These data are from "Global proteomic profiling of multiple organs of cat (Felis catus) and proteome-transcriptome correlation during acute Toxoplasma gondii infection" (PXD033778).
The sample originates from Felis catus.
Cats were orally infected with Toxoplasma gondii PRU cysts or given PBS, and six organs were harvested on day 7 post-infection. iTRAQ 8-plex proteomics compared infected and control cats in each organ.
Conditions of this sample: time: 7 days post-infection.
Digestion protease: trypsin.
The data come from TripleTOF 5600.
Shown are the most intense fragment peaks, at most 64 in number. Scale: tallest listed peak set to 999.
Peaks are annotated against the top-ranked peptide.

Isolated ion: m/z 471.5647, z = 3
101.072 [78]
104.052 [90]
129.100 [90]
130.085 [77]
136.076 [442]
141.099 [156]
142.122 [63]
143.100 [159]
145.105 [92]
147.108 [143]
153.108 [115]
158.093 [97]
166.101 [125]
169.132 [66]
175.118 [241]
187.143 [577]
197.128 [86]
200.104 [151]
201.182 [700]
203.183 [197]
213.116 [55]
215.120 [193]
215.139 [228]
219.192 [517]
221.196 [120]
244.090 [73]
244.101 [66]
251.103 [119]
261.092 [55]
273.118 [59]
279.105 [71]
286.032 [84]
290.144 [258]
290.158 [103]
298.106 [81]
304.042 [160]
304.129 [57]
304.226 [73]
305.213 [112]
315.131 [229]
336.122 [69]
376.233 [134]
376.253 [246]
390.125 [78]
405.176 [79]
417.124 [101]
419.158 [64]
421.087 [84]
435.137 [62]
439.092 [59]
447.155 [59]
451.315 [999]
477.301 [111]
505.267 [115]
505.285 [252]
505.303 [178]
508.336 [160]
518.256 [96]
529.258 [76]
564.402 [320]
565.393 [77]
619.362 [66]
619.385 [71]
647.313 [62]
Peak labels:
| m/z | ion |
|---|---|
| 175.118 | y1 +R |
| 290.144 | y2 +D |
| 376.253 | b1 +(itraq8)-A |
| 505.285 | b2 +E |
| 158.093 | y1-NH3 |
| 273.118 | y2-NH3 |
| 477.301 | a2 |
| 104.052 | imm. M |
| 305.213 | intact tag |
Potential peptides:
1. (itraq8)-AEMMELNDR | high, 90%
Mods: an iTRAQ 8-plex tag on the N-terminus
Precursor mass error: -1.4 ppm
Explained intensity: 15%
Cleavages seen: 4 of 8
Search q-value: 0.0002